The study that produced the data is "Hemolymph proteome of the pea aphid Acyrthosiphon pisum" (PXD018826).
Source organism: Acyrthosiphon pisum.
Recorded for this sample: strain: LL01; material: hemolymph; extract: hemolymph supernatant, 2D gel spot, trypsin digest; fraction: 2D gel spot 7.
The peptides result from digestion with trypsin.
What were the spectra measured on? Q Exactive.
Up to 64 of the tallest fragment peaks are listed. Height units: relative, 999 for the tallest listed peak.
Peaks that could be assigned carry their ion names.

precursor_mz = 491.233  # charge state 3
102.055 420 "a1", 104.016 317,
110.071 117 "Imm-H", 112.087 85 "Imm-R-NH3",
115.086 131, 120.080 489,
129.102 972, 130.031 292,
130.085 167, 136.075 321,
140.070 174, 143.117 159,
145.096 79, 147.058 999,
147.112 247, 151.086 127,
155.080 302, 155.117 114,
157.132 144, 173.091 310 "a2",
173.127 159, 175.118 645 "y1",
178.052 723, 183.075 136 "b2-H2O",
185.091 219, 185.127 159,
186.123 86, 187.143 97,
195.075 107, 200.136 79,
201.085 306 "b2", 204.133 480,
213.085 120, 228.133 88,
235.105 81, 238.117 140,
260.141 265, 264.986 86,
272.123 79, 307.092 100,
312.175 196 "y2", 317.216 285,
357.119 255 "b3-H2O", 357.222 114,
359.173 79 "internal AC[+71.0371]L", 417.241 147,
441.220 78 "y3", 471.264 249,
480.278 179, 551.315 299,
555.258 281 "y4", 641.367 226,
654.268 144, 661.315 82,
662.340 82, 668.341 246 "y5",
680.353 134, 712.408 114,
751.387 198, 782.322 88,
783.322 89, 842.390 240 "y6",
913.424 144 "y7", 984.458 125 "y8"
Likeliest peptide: EAC[+71.0371]LAAC[+71.0371]LNEHR
How sure: 99%
Mods: propionamide on C3 and propionamide on C7 | Chemical formula: C59H98N20O20S2 | Monoisotopic mass: 1470.6708 Da | Backbone bonds with an ion: 9 of 11 | Protein match: Cuticlin-1 (A0A8R2A5S8) | Precursor neutral mass: 1470.677 Da